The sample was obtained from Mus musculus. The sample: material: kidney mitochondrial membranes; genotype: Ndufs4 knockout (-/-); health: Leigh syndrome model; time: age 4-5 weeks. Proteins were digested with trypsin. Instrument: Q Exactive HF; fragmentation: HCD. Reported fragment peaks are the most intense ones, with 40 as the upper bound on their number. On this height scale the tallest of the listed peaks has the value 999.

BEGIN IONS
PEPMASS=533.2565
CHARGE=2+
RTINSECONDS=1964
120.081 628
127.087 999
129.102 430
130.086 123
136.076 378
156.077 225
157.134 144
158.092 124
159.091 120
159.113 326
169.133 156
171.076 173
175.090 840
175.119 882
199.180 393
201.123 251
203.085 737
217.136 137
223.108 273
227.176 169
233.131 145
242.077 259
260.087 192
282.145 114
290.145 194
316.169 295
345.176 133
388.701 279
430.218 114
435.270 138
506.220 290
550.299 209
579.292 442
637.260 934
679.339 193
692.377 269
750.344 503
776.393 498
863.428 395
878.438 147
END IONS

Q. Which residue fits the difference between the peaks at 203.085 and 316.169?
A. It works out to 113.084, which fits leucine or isoleucine (L/I) (residue mass 113.084).

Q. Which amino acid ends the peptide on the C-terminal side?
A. R = arginine.

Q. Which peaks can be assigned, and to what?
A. 175.12 y(1), 290.15 y(2), 506.22 y(4), 637.26 y(5), 750.34 y(6), 863.43 y(7), 203.09 b(2), 316.17 b(3), 158.09 y(1)-NH3, 175.09 a(2)

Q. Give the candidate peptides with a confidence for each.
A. AMLIMSEDR - 99%

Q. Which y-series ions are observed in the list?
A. y1, y2, y4, y5, y6 and y7.

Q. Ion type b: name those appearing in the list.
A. b2 and b3.

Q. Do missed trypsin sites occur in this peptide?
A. There are none.